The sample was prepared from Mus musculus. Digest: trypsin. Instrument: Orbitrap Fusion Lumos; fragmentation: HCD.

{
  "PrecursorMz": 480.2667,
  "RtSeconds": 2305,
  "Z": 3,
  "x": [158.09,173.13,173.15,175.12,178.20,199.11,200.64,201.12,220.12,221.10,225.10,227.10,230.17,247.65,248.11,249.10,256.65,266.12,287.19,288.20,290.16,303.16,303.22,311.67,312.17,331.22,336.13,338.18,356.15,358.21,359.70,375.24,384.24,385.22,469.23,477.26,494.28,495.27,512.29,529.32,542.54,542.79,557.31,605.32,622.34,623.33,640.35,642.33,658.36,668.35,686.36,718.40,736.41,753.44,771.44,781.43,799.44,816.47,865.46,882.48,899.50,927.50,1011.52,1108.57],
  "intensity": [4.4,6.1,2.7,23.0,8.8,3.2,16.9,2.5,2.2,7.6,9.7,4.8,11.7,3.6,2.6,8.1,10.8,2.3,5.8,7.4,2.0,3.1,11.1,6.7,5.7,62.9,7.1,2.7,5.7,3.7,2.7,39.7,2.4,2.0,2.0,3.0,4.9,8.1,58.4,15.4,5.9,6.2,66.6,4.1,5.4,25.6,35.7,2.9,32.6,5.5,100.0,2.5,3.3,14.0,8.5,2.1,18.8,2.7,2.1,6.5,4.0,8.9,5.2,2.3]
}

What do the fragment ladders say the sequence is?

Precursor m/z = 480.2667, charge = 3+, neutral mass = 1437.778 Da.

The y-ion series, read from the C-terminus, with a start of 19.018 (water plus a proton):
y1 175.12: +156.10 = R
y2 288.20: +113.08 = L/I
y3 375.24: +87.04 = S
y4 512.29: +137.05 = H
y5 640.35: +128.06 = Q
y6 753.44: +113.09 = L/I
y7 882.48: +129.04 = E
y8 1011.52: +129.04 = E
y9 1108.57: +97.05 = P
From the last y ion to the whole peptide (MH+): 330.22 = T with the terminal +229.16

b series | from N-terminus | start H+ (1.007):
b1 331.22: +330.21 = T with the terminal +229.16
b3 557.31: +226.09 = perhaps E + P (order unknown)
b4 686.36: +129.05 = E
b5 799.44: +113.08 = L/I
b6 927.50: +128.06 = Q

matched_peptide = [TMT6plex]-TPEELQHSLR; calculated_mass = 1437.778 Da. The mass differences alone cannot distinguish L from I.

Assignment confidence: 99%
Ion assignments:
| m/z | ion |
|---|---|
| 686.36 | b4 |
| 557.31 | b3 |
| 331.22 | b1 |
| 512.29 | y4 |
| 375.24 | y3 |
| 640.35 | y5 |
| 658.36 | a4 |
| 623.33 | y5-NH3 |
| 175.12 | y1 |
| 799.44 | b5 |
| 529.32 | a3 |
| 753.44 | y6 |
| 230.17 | intact tag |
| 303.22 | a1 |
| 256.65 | y4++ |
| 225.10 | int. HS |
| 927.50 | b6 |
| 771.44 | a5 |
| 495.27 | y4-NH3 |
| 288.20 | y2 |
| 311.67 | y5-H2O++ |
| 882.48 | y7 |
| 173.13 | int. SL-CO |
| 312.17 | y5-NH3++ |
| 356.15 | int. PEE |
| 668.35 | b4-H2O |
| 622.34 | y5-H2O |
| 1011.52 | y8 |
| 494.28 | y4-H2O |
| 227.10 | int. PE |
| 158.09 | y1-NH3 |
| 899.50 | a6 |
| 358.21 | y3-NH3 |
| 247.65 | y4-H2O++ |
| 736.41 | y6-NH3 |
| 199.11 | int. PE-CO |
| 338.18 | int. HSL |
| 201.12 | int. SL |
| 266.12 | int. QH |
| 1108.57 | y9 |
| 781.43 | b5-H2O |
| 865.46 | y7-NH3 |
| 469.23 | int. PEEL |